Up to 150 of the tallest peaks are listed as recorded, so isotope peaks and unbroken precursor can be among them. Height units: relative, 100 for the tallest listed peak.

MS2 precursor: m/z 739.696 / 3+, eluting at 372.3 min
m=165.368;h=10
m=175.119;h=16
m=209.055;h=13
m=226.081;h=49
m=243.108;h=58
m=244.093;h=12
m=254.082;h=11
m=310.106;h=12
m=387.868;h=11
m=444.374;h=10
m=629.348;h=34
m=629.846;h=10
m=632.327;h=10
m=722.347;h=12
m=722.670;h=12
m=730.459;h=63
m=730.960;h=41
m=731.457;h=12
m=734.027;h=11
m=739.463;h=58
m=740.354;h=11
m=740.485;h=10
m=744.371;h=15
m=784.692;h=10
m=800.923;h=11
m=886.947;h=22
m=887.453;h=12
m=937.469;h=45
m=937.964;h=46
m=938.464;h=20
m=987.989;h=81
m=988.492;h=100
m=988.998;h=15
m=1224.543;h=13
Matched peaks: 175.12 is y1, 632.33 is y6, 629.35 is y11 2+, 744.37 is y13 2+, 800.92 is y14 2+, 886.95 is y16 2+, 937.47 is y17 2+, 987.99 is y18 2+, 243.11 is b2, 226.08 is b2-NH3, 734.03 is prec-NH3 3+, 629.85 is y11 2+ isotope, 887.45 is y16 2+ isotope, 937.96 is y17 2+ isotope, 938.46 is y17 2+ 2nd isotope, 988.49 is y18 2+ isotope, 989.00 is y18 2+ 2nd isotope
Rank 1: NQTTGDLDDNRLIEGLTGER - fairly high
Modified residues: none
Matched intensity: 63%
Source protein: von Willebrand factor A domain-containing protein 8 (TRIADDRAFT_52086, B3RLQ7)
Residues: 1595-1614
Measured neutral mass: 2216.066 Da

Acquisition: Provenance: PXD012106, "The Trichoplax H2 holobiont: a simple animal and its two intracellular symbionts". The sample comes from Trichoplax sp. H2. Sample details: material: whole animals. Proteolysis was carried out with trypsin. Instrument and fragmentation method: Q Exactive, HCD.